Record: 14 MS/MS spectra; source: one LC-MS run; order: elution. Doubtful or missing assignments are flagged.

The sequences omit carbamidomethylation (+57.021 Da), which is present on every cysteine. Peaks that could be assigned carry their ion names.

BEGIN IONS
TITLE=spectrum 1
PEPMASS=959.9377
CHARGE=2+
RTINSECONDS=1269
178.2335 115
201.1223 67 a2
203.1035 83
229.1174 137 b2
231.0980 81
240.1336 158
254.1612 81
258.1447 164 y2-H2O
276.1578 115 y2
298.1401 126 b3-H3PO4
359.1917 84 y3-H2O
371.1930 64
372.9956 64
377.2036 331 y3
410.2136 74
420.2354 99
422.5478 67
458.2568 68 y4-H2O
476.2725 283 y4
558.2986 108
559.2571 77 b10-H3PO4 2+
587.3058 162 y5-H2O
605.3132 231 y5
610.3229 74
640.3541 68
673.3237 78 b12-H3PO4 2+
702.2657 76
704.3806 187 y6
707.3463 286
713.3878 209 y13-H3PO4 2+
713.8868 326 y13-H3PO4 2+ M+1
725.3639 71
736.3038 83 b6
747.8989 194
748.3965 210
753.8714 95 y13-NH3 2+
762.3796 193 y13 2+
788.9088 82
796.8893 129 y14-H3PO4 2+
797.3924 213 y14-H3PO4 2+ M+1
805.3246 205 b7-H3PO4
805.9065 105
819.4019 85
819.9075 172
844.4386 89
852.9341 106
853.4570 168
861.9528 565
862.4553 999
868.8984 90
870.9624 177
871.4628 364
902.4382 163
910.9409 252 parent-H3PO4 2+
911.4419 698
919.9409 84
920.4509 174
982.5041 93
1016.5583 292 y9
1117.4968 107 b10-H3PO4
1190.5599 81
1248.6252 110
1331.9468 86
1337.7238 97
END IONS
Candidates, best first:
1) LDS[+79.9663]PSRS[+79.9663]PSKVEVTEK, probability 90%
Mods: phosphorylation on S3 and phosphorylation on S7 | Error: +6.4 ppm | Precursor neutral mass: 1917.861 Da

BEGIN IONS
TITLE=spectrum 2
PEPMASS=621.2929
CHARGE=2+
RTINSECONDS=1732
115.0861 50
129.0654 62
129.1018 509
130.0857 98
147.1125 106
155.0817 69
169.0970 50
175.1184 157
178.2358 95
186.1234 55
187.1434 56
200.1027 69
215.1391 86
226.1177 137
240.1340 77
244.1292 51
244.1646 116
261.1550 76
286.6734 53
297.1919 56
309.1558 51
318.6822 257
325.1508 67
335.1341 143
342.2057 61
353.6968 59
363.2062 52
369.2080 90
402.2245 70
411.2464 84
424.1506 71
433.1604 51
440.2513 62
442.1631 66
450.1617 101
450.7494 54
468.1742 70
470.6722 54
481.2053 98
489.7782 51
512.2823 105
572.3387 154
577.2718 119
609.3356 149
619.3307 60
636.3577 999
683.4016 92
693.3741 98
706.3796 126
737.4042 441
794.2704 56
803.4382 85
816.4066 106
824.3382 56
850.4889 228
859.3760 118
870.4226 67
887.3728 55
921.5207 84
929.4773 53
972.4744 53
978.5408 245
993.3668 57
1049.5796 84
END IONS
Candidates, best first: no reliable match
Precursor neutral mass: 1240.571 Da

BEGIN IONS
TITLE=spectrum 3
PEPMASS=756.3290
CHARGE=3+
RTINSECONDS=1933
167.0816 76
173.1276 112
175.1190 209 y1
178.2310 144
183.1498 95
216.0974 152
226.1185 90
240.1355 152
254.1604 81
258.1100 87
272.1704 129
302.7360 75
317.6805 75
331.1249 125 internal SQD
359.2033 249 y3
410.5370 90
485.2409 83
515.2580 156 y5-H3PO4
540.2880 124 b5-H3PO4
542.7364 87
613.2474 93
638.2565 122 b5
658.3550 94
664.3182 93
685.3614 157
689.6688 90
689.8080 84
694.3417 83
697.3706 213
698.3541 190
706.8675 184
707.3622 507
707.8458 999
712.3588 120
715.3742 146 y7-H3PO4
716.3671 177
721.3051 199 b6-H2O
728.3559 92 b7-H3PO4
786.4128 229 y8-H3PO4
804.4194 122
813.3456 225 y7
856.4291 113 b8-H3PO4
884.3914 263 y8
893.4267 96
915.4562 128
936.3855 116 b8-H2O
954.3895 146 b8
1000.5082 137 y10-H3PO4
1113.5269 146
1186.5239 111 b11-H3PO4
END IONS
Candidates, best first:
1) RQS[+79.9663]SVTSQSQDVASLSS[+79.9663]PSR, probability 40%
2) RQSS[+79.9663]VTSQSQDVASLSS[+79.9663]PSR, probability 30%
3) RQS[+79.9663]SVTSQSQDVASLS[+79.9663]SPSR, probability 10%
4) RQSS[+79.9663]VTSQSQDVASLS[+79.9663]SPSR, probability 10%
Same sequence; the site is what is uncertain.
Precursor neutral mass: 2265.965 Da

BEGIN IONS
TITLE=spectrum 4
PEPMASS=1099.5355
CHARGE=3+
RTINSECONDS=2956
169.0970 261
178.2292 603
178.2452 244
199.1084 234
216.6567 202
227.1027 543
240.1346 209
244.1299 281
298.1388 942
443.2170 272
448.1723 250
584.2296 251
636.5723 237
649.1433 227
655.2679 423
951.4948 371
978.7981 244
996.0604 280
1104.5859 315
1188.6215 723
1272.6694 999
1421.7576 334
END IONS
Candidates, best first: no confident match
Precursor neutral mass: 3295.585 Da

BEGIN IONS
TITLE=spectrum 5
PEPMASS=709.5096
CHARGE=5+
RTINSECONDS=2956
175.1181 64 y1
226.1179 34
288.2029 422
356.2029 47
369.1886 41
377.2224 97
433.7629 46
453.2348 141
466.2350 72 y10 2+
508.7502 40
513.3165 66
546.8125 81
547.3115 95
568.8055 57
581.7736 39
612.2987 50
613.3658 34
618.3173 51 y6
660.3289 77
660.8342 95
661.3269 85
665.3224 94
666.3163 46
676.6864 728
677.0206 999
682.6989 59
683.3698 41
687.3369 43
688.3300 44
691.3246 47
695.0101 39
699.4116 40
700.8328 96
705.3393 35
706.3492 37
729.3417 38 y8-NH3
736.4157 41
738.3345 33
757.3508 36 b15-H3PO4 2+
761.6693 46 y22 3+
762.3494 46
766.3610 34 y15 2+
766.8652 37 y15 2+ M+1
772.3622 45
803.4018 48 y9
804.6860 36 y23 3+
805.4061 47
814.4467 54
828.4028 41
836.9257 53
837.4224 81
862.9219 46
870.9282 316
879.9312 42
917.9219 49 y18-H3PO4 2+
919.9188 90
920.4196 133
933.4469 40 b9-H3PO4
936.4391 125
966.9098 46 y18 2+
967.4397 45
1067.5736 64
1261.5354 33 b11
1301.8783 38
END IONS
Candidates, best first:
1) APHWTS[+79.9663]ASLTEAAAHPHS[+79.9663]PEMKDQGGAGEGLSR, probability 35%
2) APHWT[+79.9663]SASLTEAAAHPHS[+79.9663]PEMKDQGGAGEGLSR, probability 25%
3) APHWTSAS[+79.9663]LTEAAAHPHS[+79.9663]PEMKDQGGAGEGLSR, probability 20%
Same sequence; the site is what is uncertain.
Precursor neutral mass: 3542.512 Da

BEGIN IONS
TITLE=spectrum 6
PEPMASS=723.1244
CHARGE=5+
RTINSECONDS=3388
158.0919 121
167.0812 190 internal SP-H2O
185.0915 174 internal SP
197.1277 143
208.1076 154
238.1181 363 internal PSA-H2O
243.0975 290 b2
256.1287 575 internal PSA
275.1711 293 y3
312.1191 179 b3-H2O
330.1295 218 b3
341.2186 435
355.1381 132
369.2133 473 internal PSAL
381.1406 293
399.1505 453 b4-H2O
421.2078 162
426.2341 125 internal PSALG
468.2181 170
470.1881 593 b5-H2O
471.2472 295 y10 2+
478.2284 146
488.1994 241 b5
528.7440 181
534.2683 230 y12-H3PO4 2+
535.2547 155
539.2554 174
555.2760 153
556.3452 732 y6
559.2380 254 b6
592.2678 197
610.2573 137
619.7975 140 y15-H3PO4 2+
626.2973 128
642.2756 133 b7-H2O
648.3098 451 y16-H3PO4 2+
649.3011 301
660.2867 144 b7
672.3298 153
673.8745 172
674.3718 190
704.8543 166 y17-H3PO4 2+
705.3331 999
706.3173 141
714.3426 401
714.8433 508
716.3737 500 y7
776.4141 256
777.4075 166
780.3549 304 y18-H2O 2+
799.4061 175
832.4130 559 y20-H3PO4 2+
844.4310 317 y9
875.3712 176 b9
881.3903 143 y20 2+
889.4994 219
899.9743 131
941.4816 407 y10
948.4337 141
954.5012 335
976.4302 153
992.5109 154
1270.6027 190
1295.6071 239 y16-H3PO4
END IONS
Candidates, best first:
1) [+42.0106]-AESSAATQSPSVSSSSSGAEPSALGGGGGS[+79.9663]PGACPALGAK, probability 90%
Mods: acetylation on the N-terminus and phosphorylation on S30 | Error: +3.5 ppm | Precursor neutral mass: 3610.586 Da

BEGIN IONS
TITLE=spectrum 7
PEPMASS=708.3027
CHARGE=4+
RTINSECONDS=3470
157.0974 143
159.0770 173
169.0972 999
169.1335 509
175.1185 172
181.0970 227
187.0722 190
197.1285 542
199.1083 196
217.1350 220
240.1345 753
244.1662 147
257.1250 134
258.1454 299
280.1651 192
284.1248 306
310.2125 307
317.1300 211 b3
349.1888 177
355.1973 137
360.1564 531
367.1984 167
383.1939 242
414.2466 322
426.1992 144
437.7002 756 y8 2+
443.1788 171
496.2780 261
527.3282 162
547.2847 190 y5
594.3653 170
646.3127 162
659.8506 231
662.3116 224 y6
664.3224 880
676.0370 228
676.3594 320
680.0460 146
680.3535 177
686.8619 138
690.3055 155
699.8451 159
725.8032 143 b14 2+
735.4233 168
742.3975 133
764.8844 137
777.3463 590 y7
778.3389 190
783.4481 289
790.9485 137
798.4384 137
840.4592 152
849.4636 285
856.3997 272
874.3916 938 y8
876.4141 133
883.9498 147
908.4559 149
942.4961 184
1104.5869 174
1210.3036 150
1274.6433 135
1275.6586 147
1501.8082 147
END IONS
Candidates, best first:
1) MGQAGS[+79.9663]TISNSHAQPFDFPDDSQNAK, probability 20%
2) MGQAGSTIS[+79.9663]NSHAQPFDFPDDSQNAK, probability 15%
3) MGQAGST[+79.9663]ISNSHAQPFDFPDDSQNAK, probability 15%
4) MGQAGSTISNS[+79.9663]HAQPFDFPDDSQNAK, probability 10%
Same sequence; the site is what is uncertain.
Precursor neutral mass: 2829.182 Da

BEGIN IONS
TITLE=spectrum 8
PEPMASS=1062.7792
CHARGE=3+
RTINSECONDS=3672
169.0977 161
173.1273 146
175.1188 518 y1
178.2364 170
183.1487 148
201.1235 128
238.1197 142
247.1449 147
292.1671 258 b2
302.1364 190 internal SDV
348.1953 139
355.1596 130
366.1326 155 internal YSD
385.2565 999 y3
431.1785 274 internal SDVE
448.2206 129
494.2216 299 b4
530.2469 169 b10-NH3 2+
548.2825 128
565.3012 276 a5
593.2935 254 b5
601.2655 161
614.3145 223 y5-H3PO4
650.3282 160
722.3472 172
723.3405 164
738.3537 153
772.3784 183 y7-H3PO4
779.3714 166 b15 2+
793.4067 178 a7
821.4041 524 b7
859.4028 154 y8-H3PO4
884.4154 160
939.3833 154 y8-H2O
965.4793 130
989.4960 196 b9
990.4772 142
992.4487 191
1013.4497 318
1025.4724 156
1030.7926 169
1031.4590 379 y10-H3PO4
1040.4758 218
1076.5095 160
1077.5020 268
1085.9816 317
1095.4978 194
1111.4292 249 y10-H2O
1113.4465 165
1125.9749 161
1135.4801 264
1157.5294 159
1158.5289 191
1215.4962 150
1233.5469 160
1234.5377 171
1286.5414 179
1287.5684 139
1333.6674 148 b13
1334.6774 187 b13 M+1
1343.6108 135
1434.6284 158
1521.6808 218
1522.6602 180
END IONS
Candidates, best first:
1) KYSDVEVPASVTGHSFAS[+79.9663]DGDSGTCS[+79.9663]PLR, probability 60%
2) KYSDVEVPASVTGHSFASDGDS[+79.9663]GTCS[+79.9663]PLR, probability 20%
3) KYSDVEVPASVTGHS[+79.9663]FASDGDSGTCS[+79.9663]PLR, probability 15%
Same sequence; the site is what is uncertain.
Precursor neutral mass: 3185.316 Da

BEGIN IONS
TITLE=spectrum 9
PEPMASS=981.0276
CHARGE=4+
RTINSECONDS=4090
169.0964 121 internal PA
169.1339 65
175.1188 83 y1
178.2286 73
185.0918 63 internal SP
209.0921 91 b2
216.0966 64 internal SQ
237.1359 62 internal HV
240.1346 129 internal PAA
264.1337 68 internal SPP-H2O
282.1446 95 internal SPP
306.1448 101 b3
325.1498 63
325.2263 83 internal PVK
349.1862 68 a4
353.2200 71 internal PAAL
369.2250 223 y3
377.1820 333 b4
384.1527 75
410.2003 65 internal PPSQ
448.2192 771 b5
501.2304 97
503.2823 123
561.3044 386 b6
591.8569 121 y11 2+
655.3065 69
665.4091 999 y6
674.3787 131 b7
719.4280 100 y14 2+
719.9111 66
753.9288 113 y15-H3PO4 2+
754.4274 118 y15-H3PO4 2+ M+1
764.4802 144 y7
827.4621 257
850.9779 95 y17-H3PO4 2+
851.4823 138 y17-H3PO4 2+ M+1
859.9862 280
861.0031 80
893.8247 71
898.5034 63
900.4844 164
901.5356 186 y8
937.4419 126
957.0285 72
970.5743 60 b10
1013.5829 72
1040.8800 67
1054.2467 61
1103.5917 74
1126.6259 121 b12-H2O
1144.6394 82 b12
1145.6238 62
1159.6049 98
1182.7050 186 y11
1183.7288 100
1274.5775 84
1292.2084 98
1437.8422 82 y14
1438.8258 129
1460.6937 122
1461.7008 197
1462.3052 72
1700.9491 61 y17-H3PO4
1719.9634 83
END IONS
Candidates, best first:
1) [-17.0265]-QPPAALIKPASSPPSQSASPVKPPS[+79.9663]PGTPALHVPAKPPR, probability 55%
2) [-17.0265]-QPPAALIKPASSPPSQSAS[+79.9663]PVKPPSPGTPALHVPAKPPR, probability 15%
3) [-17.0265]-QPPAALIKPASS[+79.9663]PPSQSASPVKPPSPGTPALHVPAKPPR, probability 5%
Same sequence; the site is what is uncertain.
Precursor neutral mass: 3920.081 Da

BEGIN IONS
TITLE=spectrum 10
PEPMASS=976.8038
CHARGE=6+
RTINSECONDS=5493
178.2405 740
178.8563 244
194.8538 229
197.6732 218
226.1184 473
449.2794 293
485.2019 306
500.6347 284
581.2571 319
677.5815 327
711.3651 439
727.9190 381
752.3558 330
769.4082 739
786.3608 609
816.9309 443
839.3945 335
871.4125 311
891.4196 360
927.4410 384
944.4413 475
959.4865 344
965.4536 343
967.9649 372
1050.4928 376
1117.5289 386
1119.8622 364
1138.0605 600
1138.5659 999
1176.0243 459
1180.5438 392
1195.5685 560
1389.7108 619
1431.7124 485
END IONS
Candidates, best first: unknown
Precursor neutral mass: 5854.779 Da

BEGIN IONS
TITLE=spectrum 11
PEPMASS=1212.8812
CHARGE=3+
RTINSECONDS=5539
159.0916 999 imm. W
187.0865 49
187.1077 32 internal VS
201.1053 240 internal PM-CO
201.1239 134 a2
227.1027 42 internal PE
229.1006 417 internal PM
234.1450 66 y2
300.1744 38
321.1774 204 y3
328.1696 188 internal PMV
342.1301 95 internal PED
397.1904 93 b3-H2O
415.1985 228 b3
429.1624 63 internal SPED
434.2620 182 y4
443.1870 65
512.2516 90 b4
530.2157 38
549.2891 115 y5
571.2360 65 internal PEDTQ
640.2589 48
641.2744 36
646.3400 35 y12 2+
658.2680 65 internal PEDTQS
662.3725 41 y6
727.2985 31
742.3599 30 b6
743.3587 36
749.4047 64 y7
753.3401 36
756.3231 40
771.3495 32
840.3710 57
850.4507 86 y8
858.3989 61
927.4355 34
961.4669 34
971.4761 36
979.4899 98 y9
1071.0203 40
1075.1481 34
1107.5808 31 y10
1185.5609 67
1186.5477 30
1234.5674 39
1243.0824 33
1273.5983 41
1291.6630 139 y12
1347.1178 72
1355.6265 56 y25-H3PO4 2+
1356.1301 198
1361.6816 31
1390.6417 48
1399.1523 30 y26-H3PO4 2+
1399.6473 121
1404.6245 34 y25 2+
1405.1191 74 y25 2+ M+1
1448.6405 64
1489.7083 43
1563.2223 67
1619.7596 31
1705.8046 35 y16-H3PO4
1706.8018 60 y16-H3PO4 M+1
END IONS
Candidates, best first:
1) DLWPMVSPEDTQSLSFSEES[+79.9663]PSKETSLDISSK, probability 30%
2) DLWPMVSPEDTQSLSFS[+79.9663]EESPSKETSLDISSK, probability 20%
3) DLWPMVSPEDTQS[+79.9663]LSFSEESPSKETSLDISSK, probability 20%
4) DLWPMVSPEDTQSLS[+79.9663]FSEESPSKETSLDISSK, probability 15%
Same sequence; the site is what is uncertain.
Precursor neutral mass: 3635.622 Da

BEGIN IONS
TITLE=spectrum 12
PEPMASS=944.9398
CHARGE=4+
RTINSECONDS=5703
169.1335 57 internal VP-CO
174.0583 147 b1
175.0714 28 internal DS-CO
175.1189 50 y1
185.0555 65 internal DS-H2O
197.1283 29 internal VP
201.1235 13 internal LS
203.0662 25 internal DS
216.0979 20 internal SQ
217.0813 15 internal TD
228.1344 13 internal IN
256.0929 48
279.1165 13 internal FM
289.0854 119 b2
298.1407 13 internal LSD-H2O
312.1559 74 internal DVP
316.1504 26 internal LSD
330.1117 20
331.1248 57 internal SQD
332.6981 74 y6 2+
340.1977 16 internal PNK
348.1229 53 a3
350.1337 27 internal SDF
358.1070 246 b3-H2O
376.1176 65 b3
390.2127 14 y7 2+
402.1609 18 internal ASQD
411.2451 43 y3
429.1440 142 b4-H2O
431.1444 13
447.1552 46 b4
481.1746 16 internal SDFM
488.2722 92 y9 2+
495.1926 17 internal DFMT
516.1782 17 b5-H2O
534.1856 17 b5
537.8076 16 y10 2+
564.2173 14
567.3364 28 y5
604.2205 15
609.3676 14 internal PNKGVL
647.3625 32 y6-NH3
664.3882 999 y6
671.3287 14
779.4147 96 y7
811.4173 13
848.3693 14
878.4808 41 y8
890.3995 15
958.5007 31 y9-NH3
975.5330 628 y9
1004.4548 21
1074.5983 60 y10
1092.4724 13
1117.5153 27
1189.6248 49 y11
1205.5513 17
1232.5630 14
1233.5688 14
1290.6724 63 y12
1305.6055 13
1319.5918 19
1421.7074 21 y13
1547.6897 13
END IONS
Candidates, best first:
1) [+42.0106]-MDSASQDINLNS[+79.9663]PNKGVLSDFMTDVPVDPGVVHR, probability 65%
2) [+42.0106]-MDSASQDINLNSPNKGVLS[+79.9663]DFMTDVPVDPGVVHR, probability 20%
Same sequence; the site is what is uncertain.
Precursor neutral mass: 3775.730 Da

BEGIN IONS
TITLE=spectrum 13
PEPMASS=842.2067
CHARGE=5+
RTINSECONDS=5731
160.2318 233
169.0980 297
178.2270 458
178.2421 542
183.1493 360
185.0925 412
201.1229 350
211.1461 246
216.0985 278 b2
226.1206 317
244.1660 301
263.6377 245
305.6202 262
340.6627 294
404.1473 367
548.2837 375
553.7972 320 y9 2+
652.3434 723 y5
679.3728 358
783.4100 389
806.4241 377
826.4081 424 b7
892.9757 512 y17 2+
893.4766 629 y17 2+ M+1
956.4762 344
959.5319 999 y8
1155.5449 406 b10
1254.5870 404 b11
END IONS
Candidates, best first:
1) SQQQKPEEEAVSSSQS[+79.9663]PTATEIPGPLGSGLM[+15.9949]PPLPFFNK, probability 35%
2) SQQQKPEEEAVSS[+79.9663]SQSPTATEIPGPLGSGLM[+15.9949]PPLPFFNK, probability 10%
3) SQQQKPEEEAVSSS[+79.9663]QSPTATEIPGPLGSGLM[+15.9949]PPLPFFNK, probability 10%
Same sequence; the site is what is uncertain.
Precursor neutral mass: 4205.997 Da

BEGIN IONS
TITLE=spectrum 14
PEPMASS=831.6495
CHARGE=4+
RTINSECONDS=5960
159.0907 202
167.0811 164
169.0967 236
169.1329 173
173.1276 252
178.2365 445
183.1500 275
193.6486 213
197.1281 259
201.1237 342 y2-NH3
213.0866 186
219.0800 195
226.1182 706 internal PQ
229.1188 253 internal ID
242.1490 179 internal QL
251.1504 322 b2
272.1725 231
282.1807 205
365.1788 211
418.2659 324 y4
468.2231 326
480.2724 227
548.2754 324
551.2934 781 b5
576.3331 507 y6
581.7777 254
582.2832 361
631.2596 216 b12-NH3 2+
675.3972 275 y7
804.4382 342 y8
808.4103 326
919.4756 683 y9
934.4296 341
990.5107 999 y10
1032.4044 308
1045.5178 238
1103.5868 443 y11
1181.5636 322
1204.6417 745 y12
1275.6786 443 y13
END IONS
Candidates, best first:
1) HLSNVSS[+79.9663]TGSIDMVDSPQLATLADEVSASLAK, probability 25%
2) HLSNVS[+79.9663]STGSIDMVDSPQLATLADEVSASLAK, probability 20%
3) HLSNVSST[+79.9663]GSIDMVDSPQLATLADEVSASLAK, probability 15%
4) HLSNVSSTGS[+79.9663]IDMVDSPQLATLADEVSASLAK, probability 10%
Same sequence; the site is what is uncertain.
Precursor neutral mass: 3322.569 Da

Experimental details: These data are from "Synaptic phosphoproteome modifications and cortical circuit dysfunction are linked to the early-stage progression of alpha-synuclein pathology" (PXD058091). Taxon: Mus musculus. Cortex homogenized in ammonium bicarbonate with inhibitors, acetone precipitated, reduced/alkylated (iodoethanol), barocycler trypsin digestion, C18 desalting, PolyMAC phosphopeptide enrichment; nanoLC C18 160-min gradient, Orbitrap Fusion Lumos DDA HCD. Cleaved with trypsin. Measured on Orbitrap Fusion Lumos (HCD).